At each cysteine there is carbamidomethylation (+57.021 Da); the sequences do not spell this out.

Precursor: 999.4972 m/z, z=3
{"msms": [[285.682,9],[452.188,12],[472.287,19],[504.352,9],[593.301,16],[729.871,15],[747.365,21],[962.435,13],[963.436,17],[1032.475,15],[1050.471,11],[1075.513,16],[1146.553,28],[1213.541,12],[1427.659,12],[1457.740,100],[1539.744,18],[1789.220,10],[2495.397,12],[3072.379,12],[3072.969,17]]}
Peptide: ADHQPLTEASYVNIPTIALCNTDSPLR [fairly confident, 90%]
Mods: only the fixed ones
Monoisotopic mass: 2995.4709 Da
Precursor mass error: -0.4 ppm
Bonds covered: 9 of 26
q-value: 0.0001
Source protein: Small ribosomal subunit protein uS2 (rpsa, Q4QY71)
Position in protein: 129-155
Observed mass: 2995.470 Da
Peak assignments:
452.188  b(4)+
472.287  y(4)+
962.435  y(8)+
963.436  b(9)+
1032.475  b(10)-H2O+
1050.471  b(10)+
1075.513  y(9)+
1146.553  y(10)+
1213.541  b(11)+
1457.740  y(13)+
1539.744  b(14)+

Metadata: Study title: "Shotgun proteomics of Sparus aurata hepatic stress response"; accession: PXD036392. The sample material stems from Sparus aurata. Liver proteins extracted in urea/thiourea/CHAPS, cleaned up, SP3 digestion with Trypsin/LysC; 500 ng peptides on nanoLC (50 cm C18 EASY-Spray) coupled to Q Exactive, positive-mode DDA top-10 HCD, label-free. Experimental condition: material: liver; trial: overcrowding; time: 54 days. Proteolysis: trypsin. Mass spectrometer used: Q Exactive.